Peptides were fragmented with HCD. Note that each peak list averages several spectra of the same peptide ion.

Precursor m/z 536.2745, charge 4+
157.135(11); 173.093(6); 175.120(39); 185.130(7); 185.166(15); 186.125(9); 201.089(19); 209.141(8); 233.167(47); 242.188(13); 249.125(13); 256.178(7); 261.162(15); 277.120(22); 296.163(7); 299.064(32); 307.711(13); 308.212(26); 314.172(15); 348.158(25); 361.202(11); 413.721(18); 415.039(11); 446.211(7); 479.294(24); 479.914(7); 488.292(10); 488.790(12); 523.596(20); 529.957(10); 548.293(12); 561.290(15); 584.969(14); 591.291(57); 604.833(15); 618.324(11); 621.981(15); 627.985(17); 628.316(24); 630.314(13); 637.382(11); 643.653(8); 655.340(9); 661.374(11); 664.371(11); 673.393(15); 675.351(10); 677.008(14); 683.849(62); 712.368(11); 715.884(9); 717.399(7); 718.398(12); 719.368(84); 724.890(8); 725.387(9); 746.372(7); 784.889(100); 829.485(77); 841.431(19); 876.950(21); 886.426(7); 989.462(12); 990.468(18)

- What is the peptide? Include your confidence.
  IFEAIMAGKPEEAREASHR (prob. 0.99)

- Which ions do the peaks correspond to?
  157.14 is int. AI-CO, 173.09 is int. EA-CO, 175.12 is y1, 185.13 is int. AI, 186.13 is int. GK, 201.09 is int. EA, 233.17 is a2, 249.13 is int. FE-CO, 261.16 is b2, 277.12 is int. FE, 296.16 is int. EAI-H2O, 314.17 is int. EAI, 348.16 is int. FEA, 413.72 is y7++, 479.91 is y13+++, 523.60 is y14+++, 561.29 is y15+++, 584.97 is y16+++, 591.29 is y10++, 627.99 is y17+++, 628.32 is y17+++ isotope, 655.34 is y11++, 677.01 is y18+++, 683.85 is y12++, 719.37 is y13++, 784.89 is y14++, 841.43 is y15++, 876.95 is y16++

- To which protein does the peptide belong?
  Pyruvate dehydrogenase complex repressor (pdhR, P0ACL9), residues 205 to 223.